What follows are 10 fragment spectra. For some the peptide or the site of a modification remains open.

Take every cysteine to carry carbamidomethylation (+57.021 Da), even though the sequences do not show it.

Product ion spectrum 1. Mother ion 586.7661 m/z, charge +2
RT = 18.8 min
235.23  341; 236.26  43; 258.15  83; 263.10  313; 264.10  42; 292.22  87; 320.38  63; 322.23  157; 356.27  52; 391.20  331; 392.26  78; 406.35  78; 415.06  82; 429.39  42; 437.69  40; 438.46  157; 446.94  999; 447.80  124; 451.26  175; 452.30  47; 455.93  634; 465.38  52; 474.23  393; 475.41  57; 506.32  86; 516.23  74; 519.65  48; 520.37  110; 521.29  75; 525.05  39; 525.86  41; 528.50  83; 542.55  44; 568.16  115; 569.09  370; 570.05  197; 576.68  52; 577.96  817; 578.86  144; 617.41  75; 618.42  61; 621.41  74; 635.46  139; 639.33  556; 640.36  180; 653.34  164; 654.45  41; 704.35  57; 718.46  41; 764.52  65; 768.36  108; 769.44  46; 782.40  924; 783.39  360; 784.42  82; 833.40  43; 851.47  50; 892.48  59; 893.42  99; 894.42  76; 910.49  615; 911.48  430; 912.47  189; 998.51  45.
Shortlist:
1. VYQE(me)TSEM(ox)R: good
Peaks accounted for: 235.23 [a2] | 263.10 [b2] | 320.38 [y5^2] | 322.23 [y2] | 391.20 [b3] | 392.26 [b3+i] | 451.26 [y3] | 452.30 [y3+i] | 455.93 [y7^2] | 506.32 [a4] | 516.23 [b4-H2O] | 520.37 [y4-H2O] | 528.50 [y8-H2O^2] | 577.96 [precursor-H2O^2] | 617.41 [b5-H2O] | 621.41 [y5-H2O] | 635.46 [b5] | 639.33 [y5] | 640.36 [y5+i] | 704.35 [b6-H2O] | 782.40 [y6] | 783.39 [y6+i] | 833.40 [b7-H2O] | 851.47 [b7] | 892.48 [y7-H2O] | 893.42 [y7-NH3] | 910.49 [y7] | 911.48 [y7+i] | 998.51 [b8]

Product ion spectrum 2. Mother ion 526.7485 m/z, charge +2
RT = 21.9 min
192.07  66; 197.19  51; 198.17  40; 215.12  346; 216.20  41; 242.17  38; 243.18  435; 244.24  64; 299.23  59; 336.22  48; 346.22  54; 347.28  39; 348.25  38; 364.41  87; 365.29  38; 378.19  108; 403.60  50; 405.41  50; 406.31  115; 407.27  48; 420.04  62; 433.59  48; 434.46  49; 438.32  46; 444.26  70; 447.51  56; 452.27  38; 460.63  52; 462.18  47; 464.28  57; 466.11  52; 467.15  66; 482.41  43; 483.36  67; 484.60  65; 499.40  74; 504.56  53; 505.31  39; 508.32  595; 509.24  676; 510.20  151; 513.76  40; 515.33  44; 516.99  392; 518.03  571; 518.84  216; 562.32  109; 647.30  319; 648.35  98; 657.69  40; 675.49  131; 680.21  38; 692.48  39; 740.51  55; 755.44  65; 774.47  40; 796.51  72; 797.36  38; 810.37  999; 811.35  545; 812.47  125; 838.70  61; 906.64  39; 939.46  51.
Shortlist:
1. LEYGDNAE(me)K: tentative
2. LEYGD(me)NAEK: speculative
The peaks do not settle the modification site.
Peaks accounted for (first sequence): 215.12 [a2] | 243.18 [b2] | 378.19 [a3] | 406.31 [b3] | 518.03 [precursor-H2O^2] | 647.30 [y6] | 648.35 [y6+i] | 675.49 [b6-NH3] | 692.48 [b6] | 810.37 [y7] | 811.35 [y7+i] | 939.46 [y8]

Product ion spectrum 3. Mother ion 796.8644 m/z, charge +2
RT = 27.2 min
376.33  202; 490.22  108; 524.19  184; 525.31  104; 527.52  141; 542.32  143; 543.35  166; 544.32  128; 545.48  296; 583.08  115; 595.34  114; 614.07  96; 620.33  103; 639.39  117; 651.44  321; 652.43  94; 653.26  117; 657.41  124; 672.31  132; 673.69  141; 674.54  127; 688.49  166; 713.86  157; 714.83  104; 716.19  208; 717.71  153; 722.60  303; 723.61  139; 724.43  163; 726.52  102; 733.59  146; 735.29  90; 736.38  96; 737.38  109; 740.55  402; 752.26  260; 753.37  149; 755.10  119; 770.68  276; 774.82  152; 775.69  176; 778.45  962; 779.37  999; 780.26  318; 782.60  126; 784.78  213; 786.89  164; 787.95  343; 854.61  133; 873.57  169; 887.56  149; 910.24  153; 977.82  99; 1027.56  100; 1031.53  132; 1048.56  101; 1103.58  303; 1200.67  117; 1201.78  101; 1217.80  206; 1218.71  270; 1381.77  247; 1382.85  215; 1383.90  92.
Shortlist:
1. M(ox)DLNSE(me)QAEQLER: tentative
2. M(ox)DLNSEQAE(me)QLER: speculative
The peaks do not settle the modification site.
Peaks accounted for (first sequence): 376.33 [b3] | 490.22 [b4] | 545.48 [y4] | 674.54 [y5] | 787.95 [precursor-H2O^2] | 873.57 [y7] | 1031.53 [b9-NH3] | 1048.56 [b9] | 1103.58 [y9] | 1200.67 [y10-NH3] | 1201.78 [y10-NH3+i] | 1217.80 [y10]

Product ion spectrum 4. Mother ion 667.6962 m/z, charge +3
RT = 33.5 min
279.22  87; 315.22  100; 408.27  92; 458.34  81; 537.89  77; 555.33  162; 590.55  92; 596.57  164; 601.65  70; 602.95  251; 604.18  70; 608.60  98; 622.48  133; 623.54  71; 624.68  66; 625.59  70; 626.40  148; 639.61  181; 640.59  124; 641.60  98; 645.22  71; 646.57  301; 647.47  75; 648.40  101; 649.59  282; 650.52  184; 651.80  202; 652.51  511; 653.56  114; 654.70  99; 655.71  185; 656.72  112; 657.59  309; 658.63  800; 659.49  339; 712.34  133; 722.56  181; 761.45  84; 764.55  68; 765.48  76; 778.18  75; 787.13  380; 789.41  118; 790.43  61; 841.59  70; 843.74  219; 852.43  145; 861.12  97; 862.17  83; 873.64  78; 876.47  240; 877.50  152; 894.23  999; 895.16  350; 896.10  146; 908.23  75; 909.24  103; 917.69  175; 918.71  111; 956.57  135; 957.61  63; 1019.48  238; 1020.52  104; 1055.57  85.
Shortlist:
1. TITLEVEPSDTIE(me)NVKAK: speculative
Peaks accounted for: 408.27 [y7^2] | 596.57 [y16^3] | 608.60 [y11^2] | 657.59 [b6] | 722.56 [y13^2] | 787.13 [y14^2] | 843.74 [y15^2] | 894.23 [y16^2]

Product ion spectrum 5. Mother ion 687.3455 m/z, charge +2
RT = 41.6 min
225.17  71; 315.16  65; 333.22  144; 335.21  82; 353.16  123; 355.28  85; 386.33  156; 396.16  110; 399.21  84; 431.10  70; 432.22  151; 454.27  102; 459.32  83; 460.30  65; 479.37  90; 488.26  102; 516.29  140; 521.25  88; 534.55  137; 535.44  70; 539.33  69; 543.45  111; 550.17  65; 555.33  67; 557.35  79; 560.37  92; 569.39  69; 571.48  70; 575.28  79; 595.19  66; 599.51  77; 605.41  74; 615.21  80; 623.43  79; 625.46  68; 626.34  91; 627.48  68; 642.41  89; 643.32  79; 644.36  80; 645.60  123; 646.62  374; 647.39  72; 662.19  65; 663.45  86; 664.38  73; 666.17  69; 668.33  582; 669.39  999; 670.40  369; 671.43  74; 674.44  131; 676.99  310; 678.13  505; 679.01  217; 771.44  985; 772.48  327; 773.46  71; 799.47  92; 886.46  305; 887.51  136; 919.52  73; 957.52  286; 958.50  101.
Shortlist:
1. (fo)-M(ox)LQADPNKVSAR: good
Peaks accounted for: 315.16 [y3-H2O] | 333.22 [y3] | 386.33 [y7^2] | 399.21 [b3-H2O] | 432.22 [y4] | 479.37 [y9^2] | 488.26 [b4] | 521.25 [b9^2] | 543.45 [y10^2] | 560.37 [y5] | 575.28 [a5] | 674.44 [y6] | 678.13 [precursor-H2O^2] | 771.44 [y7] | 772.48 [y7+i] | 886.46 [y8] | 887.51 [y8+i] | 957.52 [y9] | 958.50 [y9+i]

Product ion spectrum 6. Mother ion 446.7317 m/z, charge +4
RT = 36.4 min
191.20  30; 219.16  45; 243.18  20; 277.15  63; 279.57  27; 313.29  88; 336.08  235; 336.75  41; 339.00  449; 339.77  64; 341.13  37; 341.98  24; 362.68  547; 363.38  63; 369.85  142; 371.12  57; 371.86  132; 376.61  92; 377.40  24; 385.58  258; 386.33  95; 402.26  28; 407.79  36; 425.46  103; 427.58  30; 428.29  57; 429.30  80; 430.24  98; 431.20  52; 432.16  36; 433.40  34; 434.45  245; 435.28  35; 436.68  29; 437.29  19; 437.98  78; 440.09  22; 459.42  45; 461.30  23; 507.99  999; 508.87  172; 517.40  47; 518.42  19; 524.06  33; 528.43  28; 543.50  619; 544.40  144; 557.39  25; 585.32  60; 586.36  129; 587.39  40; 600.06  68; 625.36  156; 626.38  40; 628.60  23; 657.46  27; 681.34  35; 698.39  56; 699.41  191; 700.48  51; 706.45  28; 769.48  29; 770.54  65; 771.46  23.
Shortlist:
1. N(deam)GKDLGLAFEIPPHM(ox)K: good
Peaks accounted for: 313.29 [y5^2] | 339.00 [y8^3] | 362.68 [y9^3] | 369.85 [y6^2] | 385.58 [b8^2] | 434.45 [y7^2] | 507.99 [y8^2] | 528.43 [y4] | 543.50 [y9^2] | 586.36 [b6] | 587.39 [b6+i] | 600.06 [y10^2] | 625.36 [y5] | 626.38 [y5+i] | 699.41 [b7] | 700.48 [b7+i] | 770.54 [b8] | 771.46 [b8+i]

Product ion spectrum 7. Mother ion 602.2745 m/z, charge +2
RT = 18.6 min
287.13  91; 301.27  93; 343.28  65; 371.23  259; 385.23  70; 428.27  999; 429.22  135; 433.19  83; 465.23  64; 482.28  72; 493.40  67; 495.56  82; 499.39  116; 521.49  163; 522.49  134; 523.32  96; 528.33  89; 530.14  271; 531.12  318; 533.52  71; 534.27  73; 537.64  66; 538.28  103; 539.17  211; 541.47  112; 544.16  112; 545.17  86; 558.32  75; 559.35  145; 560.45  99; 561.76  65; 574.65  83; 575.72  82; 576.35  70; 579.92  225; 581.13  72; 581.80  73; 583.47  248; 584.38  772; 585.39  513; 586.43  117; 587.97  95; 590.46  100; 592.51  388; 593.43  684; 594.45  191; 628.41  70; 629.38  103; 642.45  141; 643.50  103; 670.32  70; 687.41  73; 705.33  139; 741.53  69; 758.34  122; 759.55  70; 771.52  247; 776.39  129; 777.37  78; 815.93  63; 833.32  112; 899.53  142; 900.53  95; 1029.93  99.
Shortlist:
1. GSCQEE(me)AGPVR: fair
2. GSCQE(me)EAGPVR: speculative
The peaks do not settle the modification site.
Peaks accounted for (first sequence): 287.13 [b3-H2O] | 371.23 [y3] | 428.27 [y4] | 429.22 [y4+i] | 433.19 [b4] | 482.28 [y5-NH3] | 499.39 [y5] | 534.27 [a5] | 544.16 [b5-H2O] | 593.43 [precursor-H2O^2] | 642.45 [y6] | 687.41 [b6-H2O] | 705.33 [b6] | 758.34 [b7-H2O] | 771.52 [y7] | 776.39 [b7] | 777.37 [b7+i] | 833.32 [b8] | 899.53 [y8] | 900.53 [y8+i]

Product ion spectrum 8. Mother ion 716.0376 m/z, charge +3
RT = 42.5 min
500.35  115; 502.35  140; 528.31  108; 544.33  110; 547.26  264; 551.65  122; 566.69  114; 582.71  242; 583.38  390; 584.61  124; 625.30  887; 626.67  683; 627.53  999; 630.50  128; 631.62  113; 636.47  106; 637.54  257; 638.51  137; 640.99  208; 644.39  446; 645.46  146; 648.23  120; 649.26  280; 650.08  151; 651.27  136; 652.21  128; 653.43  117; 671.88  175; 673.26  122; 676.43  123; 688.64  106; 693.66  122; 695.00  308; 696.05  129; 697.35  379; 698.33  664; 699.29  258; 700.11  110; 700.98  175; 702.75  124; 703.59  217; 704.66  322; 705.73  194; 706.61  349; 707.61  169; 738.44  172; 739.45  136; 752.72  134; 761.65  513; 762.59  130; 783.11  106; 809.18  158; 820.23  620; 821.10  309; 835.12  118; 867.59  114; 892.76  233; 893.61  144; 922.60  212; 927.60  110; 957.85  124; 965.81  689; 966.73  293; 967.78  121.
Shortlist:
1. FSKN(deam)GKDLGLAFEIPPHM(ox)K: tentative
Peaks accounted for: 528.31 [y4] | 625.30 [y5] | 738.44 [y6] | 761.65 [b14^2] | 835.12 [y15^2] | 867.59 [y7] | 892.76 [y16^2]

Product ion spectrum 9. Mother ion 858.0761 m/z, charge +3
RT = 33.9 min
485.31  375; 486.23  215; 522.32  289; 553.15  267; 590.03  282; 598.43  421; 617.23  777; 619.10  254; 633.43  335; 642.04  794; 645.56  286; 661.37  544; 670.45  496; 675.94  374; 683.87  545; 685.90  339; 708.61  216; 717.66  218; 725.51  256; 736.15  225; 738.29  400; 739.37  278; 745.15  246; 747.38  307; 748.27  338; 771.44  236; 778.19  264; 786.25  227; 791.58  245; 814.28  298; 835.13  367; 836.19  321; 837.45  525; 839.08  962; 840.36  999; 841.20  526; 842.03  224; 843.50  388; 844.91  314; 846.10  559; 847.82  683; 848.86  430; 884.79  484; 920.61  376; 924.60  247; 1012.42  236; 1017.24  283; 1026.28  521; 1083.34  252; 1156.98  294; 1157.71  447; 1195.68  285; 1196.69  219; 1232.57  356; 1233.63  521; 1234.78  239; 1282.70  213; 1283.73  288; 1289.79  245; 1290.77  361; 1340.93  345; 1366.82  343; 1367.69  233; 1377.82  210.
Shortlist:
1. AGEARPGPTAESASGPSEDPSVN(deam)FLK: good
Peaks accounted for: 485.31 [b5] | 522.32 [y4] | 598.43 [b13^2] | 642.04 [b14^2] | 670.45 [b15^2] | 837.45 [b9] | 884.79 [b19^2] | 920.61 [y8] | 1017.24 [b22-H2O^2] | 1026.28 [b22^2] | 1156.98 [b24^2] | 1195.68 [b13] | 1196.69 [b13+i] | 1233.63 [y11] | 1234.78 [y11+i] | 1282.70 [b14] | 1290.77 [y12] | 1377.82 [y13]

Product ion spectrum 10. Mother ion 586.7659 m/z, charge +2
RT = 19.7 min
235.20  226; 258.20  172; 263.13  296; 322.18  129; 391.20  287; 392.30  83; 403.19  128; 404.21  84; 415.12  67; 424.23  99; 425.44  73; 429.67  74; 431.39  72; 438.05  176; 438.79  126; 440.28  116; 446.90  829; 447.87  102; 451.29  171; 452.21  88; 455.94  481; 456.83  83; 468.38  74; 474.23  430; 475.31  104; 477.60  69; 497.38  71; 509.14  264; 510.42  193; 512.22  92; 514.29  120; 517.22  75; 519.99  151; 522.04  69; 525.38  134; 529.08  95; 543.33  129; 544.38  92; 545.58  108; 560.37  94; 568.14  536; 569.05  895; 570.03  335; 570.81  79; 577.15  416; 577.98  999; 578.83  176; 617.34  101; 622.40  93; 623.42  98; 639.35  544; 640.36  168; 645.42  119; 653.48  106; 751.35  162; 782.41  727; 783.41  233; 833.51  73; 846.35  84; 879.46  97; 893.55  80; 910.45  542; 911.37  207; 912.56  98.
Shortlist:
1. VYQE(me)TSEM(ox)R: good
Peaks accounted for: 235.20 [a2] | 263.13 [b2] | 322.18 [y2] | 391.20 [b3] | 392.30 [b3+i] | 451.29 [y3] | 455.94 [y7^2] | 517.22 [b4-NH3] | 577.98 [precursor-H2O^2] | 617.34 [b5-H2O] | 639.35 [y5] | 640.36 [y5+i] | 782.41 [y6] | 783.41 [y6+i] | 833.51 [b7-H2O] | 910.45 [y7] | 911.37 [y7+i]

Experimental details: Species: Homo sapiens. Conditions of this sample: strain: HEK293T; material: cells; extract: anti-HA immunoprecipitate. Protein cleavage by trypsin. Run on LTQ Orbitrap Elite, fragmented with CID. Low-resolution MS/MS; allow 0.5 m/z on fragment masses.